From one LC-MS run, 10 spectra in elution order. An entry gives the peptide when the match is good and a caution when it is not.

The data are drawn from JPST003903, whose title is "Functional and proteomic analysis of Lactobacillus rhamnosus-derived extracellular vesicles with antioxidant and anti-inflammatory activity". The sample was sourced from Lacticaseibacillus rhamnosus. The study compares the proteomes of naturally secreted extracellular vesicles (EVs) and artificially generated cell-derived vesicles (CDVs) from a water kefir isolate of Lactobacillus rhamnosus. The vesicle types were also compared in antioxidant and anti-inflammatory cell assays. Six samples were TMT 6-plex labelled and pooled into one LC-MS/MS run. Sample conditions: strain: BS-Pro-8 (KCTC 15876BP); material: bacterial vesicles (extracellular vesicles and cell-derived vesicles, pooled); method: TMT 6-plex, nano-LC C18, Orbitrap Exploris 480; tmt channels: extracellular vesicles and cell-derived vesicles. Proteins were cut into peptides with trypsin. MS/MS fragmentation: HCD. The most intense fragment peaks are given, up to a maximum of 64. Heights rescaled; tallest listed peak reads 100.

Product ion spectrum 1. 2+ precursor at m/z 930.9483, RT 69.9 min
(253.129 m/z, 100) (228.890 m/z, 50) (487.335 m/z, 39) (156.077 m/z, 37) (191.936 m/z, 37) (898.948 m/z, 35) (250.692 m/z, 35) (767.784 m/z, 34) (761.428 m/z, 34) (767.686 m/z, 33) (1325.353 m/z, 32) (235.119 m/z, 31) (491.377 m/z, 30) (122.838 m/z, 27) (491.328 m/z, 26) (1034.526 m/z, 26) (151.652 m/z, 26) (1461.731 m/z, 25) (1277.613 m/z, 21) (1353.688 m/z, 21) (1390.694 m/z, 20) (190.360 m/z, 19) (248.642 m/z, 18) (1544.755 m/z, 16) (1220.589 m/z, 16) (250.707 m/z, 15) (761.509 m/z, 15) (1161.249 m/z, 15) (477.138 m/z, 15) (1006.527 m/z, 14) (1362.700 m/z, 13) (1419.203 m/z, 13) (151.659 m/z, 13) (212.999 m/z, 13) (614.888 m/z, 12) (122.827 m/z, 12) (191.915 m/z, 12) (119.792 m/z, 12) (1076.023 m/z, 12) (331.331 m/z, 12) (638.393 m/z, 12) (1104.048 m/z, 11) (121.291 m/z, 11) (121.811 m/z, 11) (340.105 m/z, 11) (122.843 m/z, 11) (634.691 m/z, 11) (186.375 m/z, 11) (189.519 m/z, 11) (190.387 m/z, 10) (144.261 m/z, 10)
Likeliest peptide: [TMT6plex]-ESESTTGIGEGIAM[Oxidation]PH, probability 0.85 / none of these, probability 0.15
Modifications: a TMT 6/10/11-plex tag on the N-terminus and oxidation on M14
Calculated monoisotopic mass: 1859.8774 Da
Error: +2.5 ppm
Bonds covered: 7 of 15
Fragment matches:
156.077 y1
235.119 y2-H2O
253.129 y2
898.948 prec-CH4SO^2
1006.527 a8
1034.526 b8
1220.589 b10
1277.613 b11
1362.700 a12
1390.694 b12
1461.731 b13

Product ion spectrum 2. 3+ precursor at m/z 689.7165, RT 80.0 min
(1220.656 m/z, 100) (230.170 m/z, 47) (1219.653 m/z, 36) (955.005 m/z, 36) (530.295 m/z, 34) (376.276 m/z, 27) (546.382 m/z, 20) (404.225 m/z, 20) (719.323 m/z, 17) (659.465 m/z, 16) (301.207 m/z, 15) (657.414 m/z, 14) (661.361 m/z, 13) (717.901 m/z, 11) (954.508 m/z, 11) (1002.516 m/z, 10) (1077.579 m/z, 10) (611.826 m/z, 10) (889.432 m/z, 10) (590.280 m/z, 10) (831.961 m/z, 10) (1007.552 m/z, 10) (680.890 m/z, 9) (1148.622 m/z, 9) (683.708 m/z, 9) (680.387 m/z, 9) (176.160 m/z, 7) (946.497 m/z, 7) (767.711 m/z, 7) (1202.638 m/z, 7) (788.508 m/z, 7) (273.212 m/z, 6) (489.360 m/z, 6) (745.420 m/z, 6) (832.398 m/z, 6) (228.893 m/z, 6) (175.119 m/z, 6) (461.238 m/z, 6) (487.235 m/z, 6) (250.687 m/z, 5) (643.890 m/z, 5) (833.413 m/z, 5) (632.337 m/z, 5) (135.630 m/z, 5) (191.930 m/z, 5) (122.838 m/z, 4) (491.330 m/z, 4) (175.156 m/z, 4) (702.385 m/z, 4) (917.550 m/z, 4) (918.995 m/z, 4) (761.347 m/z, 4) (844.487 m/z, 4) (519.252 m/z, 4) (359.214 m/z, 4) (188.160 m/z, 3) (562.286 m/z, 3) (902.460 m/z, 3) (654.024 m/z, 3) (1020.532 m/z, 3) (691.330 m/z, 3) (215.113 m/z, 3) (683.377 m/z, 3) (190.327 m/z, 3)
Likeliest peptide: [TMT6plex]-ENK[TMT6plex]NDYVLIDTAGR with an M+1 precursor, probability 0.99
Modifications: a TMT 6/10/11-plex tag on the N-terminus and a TMT 6/10/11-plex tag on K3
Calculated monoisotopic mass: 2065.1210 Da
Bonds covered: 8 of 13
From protein: Signal recognition particle protein (ffh, A0AAP7FY27)
Taxon: Lacticaseibacillus rhamnosus
Fragment matches:
175.119 y1
215.113 y2-NH3
230.170 intact tag
359.214 b1
404.225 y4
519.252 y5
530.295 b5^2
611.826 b6^2
632.337 y6
661.361 b7^2
683.377 prec-H2O^3
683.708 prec-NH3^3
717.901 b8^2
745.420 y7
831.961 b10^2
844.487 y8
1007.552 y9

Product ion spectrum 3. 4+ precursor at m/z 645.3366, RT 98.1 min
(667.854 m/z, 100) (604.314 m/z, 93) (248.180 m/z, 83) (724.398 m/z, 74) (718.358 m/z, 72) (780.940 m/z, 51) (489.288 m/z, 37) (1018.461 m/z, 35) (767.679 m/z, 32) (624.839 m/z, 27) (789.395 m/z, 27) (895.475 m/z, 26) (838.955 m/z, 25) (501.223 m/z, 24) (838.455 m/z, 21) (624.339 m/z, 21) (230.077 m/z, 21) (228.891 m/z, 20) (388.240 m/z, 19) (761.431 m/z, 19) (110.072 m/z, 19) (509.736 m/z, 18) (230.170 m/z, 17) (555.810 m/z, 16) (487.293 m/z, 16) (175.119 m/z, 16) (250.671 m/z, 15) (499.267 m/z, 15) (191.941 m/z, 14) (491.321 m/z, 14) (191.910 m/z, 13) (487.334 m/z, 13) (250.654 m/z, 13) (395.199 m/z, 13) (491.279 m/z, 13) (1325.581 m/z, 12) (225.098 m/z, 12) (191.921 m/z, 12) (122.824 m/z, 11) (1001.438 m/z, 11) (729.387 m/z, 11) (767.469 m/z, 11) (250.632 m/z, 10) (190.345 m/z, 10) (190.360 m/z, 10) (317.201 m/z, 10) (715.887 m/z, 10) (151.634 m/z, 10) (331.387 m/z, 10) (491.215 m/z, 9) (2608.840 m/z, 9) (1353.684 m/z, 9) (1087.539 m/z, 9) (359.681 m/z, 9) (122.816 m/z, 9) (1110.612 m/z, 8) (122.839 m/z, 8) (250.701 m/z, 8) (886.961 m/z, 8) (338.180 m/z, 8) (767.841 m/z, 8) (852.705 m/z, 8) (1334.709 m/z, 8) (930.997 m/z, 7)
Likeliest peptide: [TMT6plex]-SATDNANDLISHLSTQYNRAR with an M+2 precursor, probability 0.90
Modifications: a TMT 6/10/11-plex tag on the N-terminus
Calculated monoisotopic mass: 2575.2942 Da
Bonds covered: 8 of 20
From protein: ATP synthase gamma chain (atpG, A0AAX0K471)
Taxon: Lacticaseibacillus rhamnosus
Fragment matches:
110.072 imm(H)
175.119 y1
230.170 intact tag
317.201 b1
338.180 internal ISH
388.240 b2
489.288 b3
604.314 b4
718.358 b5
789.395 b6
1001.438 b8-NH3
1018.461 b8

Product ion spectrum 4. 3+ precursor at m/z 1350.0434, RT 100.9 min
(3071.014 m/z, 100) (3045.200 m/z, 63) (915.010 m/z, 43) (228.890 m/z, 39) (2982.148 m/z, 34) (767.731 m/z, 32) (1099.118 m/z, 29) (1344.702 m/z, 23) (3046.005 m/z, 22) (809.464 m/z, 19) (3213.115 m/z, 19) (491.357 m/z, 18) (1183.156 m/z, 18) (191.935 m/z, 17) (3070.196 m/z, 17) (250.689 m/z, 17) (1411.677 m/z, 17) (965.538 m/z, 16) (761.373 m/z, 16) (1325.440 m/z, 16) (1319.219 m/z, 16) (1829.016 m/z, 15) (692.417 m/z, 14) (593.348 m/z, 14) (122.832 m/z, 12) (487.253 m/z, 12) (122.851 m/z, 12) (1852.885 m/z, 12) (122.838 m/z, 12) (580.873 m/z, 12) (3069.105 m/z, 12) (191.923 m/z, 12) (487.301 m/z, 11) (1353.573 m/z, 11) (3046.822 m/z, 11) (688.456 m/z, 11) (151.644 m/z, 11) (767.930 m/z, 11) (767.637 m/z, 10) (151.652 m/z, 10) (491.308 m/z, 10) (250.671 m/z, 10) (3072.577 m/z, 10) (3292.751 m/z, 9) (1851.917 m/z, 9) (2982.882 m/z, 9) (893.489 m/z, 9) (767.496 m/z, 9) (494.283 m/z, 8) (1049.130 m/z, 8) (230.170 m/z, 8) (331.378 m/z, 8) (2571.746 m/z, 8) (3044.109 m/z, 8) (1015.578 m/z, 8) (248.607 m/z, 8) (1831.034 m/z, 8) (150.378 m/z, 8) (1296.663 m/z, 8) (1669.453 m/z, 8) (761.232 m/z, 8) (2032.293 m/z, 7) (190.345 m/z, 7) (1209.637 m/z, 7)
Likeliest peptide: [TMT6plex]-YTVVGGSTGGTSN[Deamidated]GGASPAPAVTPNPGSTDK[TMT6plex]DALQK[TMT6plex], probability 0.90
Modifications: a TMT 6/10/11-plex tag on the N-terminus, deamidation on N13, a TMT 6/10/11-plex tag on K31 and a TMT 6/10/11-plex tag on K36
Calculated monoisotopic mass: 4047.1005 Da
Error: +1.9 ppm
Bonds covered: 14 of 35
Fragment matches:
230.170 intact tag
487.301 y2-NH3
494.283 b2
580.873 y6^2
593.348 b3
688.456 y4
692.417 b4
809.464 y11^2
893.489 b7
915.010 y13^2
965.538 y14^2
1099.118 y17^2
1183.156 y19^2
1209.637 b11
1296.663 b12
1319.219 y23^2
1411.677 b13
1829.016 y13
1851.917 b19

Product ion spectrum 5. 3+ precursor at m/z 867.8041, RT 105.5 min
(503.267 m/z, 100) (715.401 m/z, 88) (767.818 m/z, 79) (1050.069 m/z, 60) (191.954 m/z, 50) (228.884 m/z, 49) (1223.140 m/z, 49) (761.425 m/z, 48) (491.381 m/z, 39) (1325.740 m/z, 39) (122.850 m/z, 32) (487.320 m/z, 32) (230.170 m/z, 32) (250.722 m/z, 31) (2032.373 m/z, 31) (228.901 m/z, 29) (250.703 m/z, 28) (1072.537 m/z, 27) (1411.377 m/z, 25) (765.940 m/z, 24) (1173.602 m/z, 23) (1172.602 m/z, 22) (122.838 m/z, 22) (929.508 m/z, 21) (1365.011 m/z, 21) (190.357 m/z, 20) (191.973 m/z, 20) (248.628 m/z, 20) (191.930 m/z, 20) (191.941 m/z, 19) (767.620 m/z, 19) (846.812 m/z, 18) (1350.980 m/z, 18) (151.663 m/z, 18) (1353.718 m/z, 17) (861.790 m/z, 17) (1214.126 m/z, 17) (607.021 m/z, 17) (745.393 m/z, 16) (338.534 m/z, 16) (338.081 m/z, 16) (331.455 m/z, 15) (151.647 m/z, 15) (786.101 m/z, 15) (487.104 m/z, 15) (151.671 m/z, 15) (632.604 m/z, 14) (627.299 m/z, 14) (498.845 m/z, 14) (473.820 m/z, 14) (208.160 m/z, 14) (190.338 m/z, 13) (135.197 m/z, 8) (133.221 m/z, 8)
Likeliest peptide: [TMT6plex]-TGN[Deamidated]GLAEALDK[TMT6plex]PTEQLSGGQR, probability 0.70 / none of these, probability 0.30
Fragment matches:
230.170 intact tag
503.267 b3
715.401 y11^2
745.393 y7
861.790 prec-H2O^3
1050.069 y18^2
1072.537 y10
1172.602 b10
1173.602 b10 iso1

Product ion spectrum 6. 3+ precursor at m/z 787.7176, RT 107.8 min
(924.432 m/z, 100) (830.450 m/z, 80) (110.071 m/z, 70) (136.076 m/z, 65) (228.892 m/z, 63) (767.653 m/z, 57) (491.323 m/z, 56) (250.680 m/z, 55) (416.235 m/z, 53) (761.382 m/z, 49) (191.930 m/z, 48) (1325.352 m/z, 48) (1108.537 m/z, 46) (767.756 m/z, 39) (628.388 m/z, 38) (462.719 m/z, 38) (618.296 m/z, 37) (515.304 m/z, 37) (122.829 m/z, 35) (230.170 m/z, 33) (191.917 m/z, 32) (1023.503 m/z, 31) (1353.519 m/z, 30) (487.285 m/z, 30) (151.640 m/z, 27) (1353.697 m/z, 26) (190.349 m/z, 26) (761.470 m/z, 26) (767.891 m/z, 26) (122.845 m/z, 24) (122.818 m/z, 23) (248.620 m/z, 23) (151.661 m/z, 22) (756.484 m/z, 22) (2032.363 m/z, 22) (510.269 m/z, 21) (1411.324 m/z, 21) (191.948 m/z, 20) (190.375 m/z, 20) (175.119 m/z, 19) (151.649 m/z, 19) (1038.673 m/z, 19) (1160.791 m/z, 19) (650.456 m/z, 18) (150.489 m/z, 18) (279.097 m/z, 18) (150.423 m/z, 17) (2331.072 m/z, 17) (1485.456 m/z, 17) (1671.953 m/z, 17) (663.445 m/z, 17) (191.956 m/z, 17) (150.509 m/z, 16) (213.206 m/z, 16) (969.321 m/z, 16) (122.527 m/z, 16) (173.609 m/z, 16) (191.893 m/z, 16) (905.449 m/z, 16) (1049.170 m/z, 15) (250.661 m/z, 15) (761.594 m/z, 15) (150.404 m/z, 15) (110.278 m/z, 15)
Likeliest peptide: [TMT6plex]-ADVLSDYDQTVHNYYATR with an M+1 precursor, probability 0.98
Modifications: a TMT 6/10/11-plex tag on the N-terminus
Calculated monoisotopic mass: 2359.1283 Da
Bonds covered: 9 of 17
Fragment matches:
110.071 imm(H)
136.076 imm(Y)
175.119 y1
230.170 intact tag
416.235 b2
462.719 y7^2
510.269 y4
515.304 b3
618.296 y10-NH3^2
628.388 b4
830.450 b6
924.432 y7
1023.503 y8
1108.537 b8

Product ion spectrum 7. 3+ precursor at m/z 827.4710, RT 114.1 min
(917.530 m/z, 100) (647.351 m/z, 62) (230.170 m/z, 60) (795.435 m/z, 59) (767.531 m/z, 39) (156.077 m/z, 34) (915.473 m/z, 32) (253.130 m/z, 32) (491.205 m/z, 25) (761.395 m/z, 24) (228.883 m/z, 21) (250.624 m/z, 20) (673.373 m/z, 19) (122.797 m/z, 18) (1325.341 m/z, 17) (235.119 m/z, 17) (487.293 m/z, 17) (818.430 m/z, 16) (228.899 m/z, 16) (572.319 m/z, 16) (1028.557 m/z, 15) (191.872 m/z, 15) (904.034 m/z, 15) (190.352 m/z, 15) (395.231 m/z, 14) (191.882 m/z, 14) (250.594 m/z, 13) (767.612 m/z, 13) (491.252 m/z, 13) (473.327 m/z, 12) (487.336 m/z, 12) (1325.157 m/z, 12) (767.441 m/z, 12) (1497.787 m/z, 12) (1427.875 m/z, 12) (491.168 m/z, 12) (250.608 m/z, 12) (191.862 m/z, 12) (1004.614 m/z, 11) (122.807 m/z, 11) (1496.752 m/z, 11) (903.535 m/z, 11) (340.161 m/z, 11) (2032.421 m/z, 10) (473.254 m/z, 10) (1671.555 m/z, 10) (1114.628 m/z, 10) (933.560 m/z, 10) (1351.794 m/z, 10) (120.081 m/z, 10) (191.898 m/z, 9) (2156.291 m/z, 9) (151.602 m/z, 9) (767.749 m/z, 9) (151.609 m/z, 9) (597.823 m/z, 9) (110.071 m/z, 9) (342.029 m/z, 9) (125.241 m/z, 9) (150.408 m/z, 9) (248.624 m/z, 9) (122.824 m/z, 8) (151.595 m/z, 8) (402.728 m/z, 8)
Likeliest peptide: [TMT6plex]-ENVTGGQITTFVK[TMT6plex]PPLSPH, probability 0.99
Modifications: a TMT 6/10/11-plex tag on the N-terminus and a TMT 6/10/11-plex tag on K13
Calculated monoisotopic mass: 2479.3841 Da
Error: +2.9 ppm
Bonds covered: 11 of 18
From protein: Mannose-6-phosphate isomerase (manA, A0A0E3CN25)
Taxon: Lacticaseibacillus rhamnosus
Fragment matches:
110.071 imm(H)
120.081 imm(F)
156.077 y1
230.170 intact tag
235.119 y2-H2O
253.130 y2
340.161 y3
395.231 internal PPLS
473.254 b2
572.319 b3
647.351 y6
673.373 b4
915.473 b7
917.530 b13^2
1004.614 y7
1028.557 b8
1351.794 y10

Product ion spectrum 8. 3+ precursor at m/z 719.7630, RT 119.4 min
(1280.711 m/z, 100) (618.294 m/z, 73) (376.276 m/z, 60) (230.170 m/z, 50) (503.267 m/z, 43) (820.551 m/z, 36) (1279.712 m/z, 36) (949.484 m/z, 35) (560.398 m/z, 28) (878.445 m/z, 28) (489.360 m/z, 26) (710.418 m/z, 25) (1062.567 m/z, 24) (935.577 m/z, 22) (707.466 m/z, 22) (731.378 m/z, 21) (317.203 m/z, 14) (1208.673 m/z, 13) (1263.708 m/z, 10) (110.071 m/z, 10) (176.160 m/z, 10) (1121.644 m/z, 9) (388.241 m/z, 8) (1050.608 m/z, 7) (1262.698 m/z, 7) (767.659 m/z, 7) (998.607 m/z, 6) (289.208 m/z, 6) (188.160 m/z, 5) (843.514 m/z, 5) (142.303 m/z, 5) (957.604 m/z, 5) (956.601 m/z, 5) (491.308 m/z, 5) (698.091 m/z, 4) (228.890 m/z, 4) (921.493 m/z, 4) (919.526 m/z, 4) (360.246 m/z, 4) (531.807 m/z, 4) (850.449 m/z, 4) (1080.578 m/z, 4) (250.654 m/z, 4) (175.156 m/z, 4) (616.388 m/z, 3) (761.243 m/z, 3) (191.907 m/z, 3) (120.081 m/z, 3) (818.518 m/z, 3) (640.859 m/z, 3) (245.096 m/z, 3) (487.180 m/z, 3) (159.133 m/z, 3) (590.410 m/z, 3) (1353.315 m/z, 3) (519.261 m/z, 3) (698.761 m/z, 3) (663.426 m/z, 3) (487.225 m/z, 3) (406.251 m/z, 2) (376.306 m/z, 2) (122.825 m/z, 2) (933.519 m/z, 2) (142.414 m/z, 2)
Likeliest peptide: [TMT6plex]-SLSVINLHPM[Oxidation]VETLK[TMT6plex] with an M+2 precursor, probability 0.99
Modifications: a TMT 6/10/11-plex tag on the N-terminus, oxidation on M10 and a TMT 6/10/11-plex tag on K15
Calculated monoisotopic mass: 2154.2488 Da
Bonds covered: 9 of 14
Fragment matches:
110.071 imm(H)
230.170 intact tag
289.208 a1
317.203 b1
376.276 y1
489.360 y2
531.807 y7^2
590.410 y3
616.388 b4
818.518 y5
843.514 b6
956.601 b7
957.604 b7 iso1
998.607 y7-CH4SO

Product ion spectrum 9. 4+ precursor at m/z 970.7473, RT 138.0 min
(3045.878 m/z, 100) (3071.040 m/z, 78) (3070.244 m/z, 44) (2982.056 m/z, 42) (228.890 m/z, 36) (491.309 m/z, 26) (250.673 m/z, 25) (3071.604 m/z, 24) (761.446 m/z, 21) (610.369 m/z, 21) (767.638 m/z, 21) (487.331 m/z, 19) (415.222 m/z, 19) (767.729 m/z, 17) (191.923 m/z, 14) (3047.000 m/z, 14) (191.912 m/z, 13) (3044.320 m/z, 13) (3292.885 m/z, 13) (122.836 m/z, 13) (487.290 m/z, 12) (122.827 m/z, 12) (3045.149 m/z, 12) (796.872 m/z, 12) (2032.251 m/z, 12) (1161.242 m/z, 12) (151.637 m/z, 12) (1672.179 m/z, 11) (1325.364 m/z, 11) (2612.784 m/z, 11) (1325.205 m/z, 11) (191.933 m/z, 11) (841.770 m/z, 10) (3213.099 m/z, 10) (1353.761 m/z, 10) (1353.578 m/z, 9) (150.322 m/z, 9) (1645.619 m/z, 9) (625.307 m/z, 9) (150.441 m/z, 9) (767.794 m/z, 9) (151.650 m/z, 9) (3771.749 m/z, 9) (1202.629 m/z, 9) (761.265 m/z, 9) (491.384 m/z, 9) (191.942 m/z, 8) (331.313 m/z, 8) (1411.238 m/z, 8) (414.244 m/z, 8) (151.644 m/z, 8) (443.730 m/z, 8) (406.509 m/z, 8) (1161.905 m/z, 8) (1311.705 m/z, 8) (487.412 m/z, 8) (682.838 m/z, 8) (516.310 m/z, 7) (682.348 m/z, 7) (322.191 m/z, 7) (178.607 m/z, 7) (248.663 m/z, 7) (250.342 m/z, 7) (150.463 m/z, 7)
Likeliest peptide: [TMT6plex]-RAADAN[Deamidated]GYEALDDVFK[TMT6plex]GPTAVAFSNDDPVAPAR, probability 0.60 / none of these, probability 0.40
Fragment matches:
322.191 b4^2
414.244 y4
415.222 b6^2
443.730 b7^2
610.369 y6
625.307 b10^2
796.872 b13^2
1411.238 b23-H2O^2

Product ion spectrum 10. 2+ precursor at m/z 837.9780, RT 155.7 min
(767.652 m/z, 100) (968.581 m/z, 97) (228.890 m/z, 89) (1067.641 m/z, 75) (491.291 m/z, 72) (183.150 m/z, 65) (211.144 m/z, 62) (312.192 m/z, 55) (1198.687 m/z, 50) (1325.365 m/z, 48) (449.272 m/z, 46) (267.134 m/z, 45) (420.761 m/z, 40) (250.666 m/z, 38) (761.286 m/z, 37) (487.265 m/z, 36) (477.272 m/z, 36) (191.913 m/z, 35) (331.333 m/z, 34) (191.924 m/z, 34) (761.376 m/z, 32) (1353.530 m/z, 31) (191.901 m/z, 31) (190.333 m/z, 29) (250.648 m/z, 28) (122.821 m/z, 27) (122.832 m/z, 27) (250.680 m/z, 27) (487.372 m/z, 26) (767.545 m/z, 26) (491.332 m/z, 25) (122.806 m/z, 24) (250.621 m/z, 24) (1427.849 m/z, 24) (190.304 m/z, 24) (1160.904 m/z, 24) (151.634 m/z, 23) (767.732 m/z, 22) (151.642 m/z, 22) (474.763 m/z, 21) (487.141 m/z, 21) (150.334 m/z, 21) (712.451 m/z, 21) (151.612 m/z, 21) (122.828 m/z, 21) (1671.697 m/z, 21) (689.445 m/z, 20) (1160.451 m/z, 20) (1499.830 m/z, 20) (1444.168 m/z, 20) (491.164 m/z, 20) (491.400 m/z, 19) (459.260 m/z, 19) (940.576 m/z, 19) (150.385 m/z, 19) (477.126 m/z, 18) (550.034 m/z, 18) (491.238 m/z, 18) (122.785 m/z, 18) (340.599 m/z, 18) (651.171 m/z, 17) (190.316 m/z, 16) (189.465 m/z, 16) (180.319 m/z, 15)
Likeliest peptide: [TMT6plex]-ALQGIGAGAVMPLTF, probability 0.80 / none of these, probability 0.20
Fragment matches:
267.134 y2
459.260 y4-H2O
477.272 y4
712.451 b5
940.576 a9
968.581 b9
1067.641 b10
1198.687 b11